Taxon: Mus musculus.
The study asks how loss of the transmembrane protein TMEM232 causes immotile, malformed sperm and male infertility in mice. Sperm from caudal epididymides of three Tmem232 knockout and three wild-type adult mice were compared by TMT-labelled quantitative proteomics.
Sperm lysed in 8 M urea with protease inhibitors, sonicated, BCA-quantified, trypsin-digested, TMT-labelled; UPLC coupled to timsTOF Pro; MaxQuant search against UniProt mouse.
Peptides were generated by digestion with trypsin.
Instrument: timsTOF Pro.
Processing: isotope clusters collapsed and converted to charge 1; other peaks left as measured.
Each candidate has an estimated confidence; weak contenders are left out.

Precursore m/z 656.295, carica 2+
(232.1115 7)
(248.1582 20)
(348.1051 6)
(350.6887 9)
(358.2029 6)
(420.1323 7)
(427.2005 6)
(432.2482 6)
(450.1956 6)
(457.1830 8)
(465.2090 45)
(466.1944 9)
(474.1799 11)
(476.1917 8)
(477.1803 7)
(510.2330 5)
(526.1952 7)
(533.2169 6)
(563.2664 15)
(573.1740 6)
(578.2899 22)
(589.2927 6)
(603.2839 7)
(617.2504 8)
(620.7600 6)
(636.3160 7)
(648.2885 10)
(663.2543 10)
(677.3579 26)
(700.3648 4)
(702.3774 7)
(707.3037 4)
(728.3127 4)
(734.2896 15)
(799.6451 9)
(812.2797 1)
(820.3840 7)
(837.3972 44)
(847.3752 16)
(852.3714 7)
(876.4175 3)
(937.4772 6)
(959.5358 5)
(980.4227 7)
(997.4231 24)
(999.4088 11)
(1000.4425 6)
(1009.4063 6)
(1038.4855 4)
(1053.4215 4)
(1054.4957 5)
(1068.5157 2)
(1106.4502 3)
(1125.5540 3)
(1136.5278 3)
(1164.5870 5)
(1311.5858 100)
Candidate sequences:
  ADKC[Carbamidomethyl]C[Carbamidomethyl]VIGC[Carbamidomethyl]TK [0.99]
Modifications: carbamidomethylation on C4, carbamidomethylation on C5 and carbamidomethylation on C9; Molecular formula: C51H90N16O18S3; Calculated monoisotopic mass: 1310.5781 Da; Backbone bonds with an ion: 7 of 10; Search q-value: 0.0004; Organism: Mus musculus; Termini: one end was not made by the enzyme; Order not fixed by the main ion series: A1-D2, G8-C9, T10-K11
Annotation: [(248.1582, "y2"), (420.1323, "internal-C[Carbamidomethyl]C[Carbamidomethyl]V"), (457.1830, "b4-H2O"), (465.2090, "y4"), (533.2169, "internal-C[Carbamidomethyl]C[Carbamidomethyl]VI"), (563.2664, "y9 2+"), (578.2899, "y5"), (677.3579, "y6"), (734.2896, "b6"), (837.3972, "y7"), (847.3752, "b7"), (997.4231, "y8")]